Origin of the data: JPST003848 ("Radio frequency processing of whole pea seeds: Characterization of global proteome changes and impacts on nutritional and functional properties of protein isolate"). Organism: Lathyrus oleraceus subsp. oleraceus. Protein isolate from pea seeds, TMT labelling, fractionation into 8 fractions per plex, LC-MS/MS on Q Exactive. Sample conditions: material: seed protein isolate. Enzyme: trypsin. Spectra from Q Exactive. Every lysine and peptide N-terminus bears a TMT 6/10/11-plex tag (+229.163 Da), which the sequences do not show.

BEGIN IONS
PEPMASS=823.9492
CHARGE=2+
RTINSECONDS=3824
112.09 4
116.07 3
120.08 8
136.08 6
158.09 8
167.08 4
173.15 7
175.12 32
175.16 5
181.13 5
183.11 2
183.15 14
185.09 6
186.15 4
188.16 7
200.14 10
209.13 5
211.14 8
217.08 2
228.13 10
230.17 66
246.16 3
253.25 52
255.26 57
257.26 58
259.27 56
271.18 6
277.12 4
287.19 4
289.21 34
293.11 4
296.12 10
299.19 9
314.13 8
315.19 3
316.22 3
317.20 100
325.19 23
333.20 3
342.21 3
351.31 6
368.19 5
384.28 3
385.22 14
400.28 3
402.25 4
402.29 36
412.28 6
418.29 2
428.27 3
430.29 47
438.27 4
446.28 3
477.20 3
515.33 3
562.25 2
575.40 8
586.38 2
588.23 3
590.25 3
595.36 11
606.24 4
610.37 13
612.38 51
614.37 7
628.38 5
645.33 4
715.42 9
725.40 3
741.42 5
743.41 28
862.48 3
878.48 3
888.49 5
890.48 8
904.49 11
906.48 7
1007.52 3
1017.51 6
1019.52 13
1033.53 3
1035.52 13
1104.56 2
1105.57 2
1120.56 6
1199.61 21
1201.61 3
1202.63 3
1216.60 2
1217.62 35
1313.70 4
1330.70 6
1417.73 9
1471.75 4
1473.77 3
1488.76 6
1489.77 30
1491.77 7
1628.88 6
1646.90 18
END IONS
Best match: none found